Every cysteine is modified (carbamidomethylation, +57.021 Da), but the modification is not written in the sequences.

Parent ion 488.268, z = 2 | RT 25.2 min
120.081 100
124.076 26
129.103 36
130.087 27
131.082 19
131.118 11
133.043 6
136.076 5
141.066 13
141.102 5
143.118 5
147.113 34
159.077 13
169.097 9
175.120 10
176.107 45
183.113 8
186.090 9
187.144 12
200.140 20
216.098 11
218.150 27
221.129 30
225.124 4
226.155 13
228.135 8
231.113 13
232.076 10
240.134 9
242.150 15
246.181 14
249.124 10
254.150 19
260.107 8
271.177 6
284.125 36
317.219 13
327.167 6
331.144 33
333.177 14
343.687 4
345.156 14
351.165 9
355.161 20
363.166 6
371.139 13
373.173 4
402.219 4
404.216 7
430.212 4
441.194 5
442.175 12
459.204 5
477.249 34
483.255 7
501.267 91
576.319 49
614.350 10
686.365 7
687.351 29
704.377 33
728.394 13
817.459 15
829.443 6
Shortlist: {"GTLQVCAVK": 0.99}
Mods: only the fixed ones | Chemical formula: C41H74N12O13S | Calculated mass: 974.5219 Da | Explained intensity: 36% | Bonds covered: 7 of 8 | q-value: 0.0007 | Observed mass: 974.521 Da | Order taken from the database: G1-T2
Peak assignments:
120.081 100 none
124.076 26 none
129.103 36 y1-H2O
130.087 27 y1-NH3
131.082 19 a2
131.118 11 none
133.043 6 imm(C(cam))
136.076 5 none
141.066 13 b2-H2O
141.102 5 none
143.118 5 none
147.113 34 y1
159.077 13 b2
169.097 9 none
175.120 10 none
176.107 45 none
183.113 8 none
186.090 9 none
187.144 12 none
200.140 20 none
216.098 11 none
218.150 27 none
221.129 30 none
225.124 4 none
226.155 13 none
228.135 8 none
231.113 13 none
232.076 10 none
240.134 9 none
242.150 15 none
246.181 14 y2
249.124 10 none
254.150 19 b3-H2O
260.107 8 none
271.177 6 none
284.125 36 none
317.219 13 y3
327.167 6 none
331.144 33 internal VCA
333.177 14 none
343.687 4 none
345.156 14 none
351.165 9 none
355.161 20 none
363.166 6 none
371.139 13 none
373.173 4 none
402.219 4 none
404.216 7 none
430.212 4 internal VCAV
441.194 5 none
442.175 12 none
459.204 5 internal QVCA
477.249 34 y4
483.255 7 none
501.267 91 none
576.319 49 y5
614.350 10 none
686.365 7 none
687.351 29 y6-NH3
704.377 33 y6
728.394 13 none
817.459 15 y7
829.443 6 none

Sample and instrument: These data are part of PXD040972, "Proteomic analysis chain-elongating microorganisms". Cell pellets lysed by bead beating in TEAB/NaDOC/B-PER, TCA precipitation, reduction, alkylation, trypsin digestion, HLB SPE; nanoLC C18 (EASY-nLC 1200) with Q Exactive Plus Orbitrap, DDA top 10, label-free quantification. Conditions of this sample: organism: Clostridium kluyveri-dominated enrichment culture; material: cell pellet; medium: mineral medium. Digestion was done with trypsin. How were the ions fragmented? By HCD.